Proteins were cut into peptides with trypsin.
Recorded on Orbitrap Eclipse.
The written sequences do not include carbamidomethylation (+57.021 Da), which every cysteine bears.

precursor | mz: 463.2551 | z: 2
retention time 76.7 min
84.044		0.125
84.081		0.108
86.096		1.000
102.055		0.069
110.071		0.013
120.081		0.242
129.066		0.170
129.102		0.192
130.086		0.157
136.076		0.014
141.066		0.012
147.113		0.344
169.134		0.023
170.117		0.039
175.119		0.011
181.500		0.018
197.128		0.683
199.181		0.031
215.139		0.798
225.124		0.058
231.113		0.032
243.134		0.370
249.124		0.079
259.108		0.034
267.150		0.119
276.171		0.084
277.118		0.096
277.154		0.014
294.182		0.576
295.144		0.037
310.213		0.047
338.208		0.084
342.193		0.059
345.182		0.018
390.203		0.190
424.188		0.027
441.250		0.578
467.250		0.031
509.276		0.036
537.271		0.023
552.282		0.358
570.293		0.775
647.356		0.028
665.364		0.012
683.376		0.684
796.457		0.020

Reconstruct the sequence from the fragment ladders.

The precursor m/z of 463.2551 at charge 2+ translates to a neutral mass of 924.496 Da.

y series, reading in from the C-terminus, initial value water plus a proton (19.018):
y1 147.113: +128.095 = K
y2 294.182: +147.069 = F
y3 441.250: +147.068 = F
y4 570.293: +129.043 = E
y5 683.376: +113.083 = L/I
y6 796.457: +113.081 = L/I
Beyond the last y ion, up to the whole peptide (MH+): 129.05 = E

The matched sequence, EIIEFFK, has a theoretical mass of 924.496 Da. Note that the steps do not separate L from I.

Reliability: 0.99
Ions assigned:
84.044 imm(E-H2O)
84.081 imm(K-NH3)
86.096 imm(L/I)
102.055 a1
120.081 imm(F)
129.102 y1-H2O
130.086 y1-NH3
147.113 y1
215.139 a2
225.124 b2-H2O
243.134 b2
249.124 internal-EF-CO
259.108 internal-EF-H2O
267.150 internal-FF-CO
276.171 y2-H2O
277.118 internal-EF
277.154 y2-NH3
294.182 y2
295.144 internal-FF
338.208 b3-H2O
342.193 y5++
390.203 internal-IEF
424.188 internal-EFF
441.250 y3
467.250 b4-H2O
537.271 internal-IEFF
552.282 y4-H2O
570.293 y4
665.364 y5-H2O
683.376 y5
796.457 y6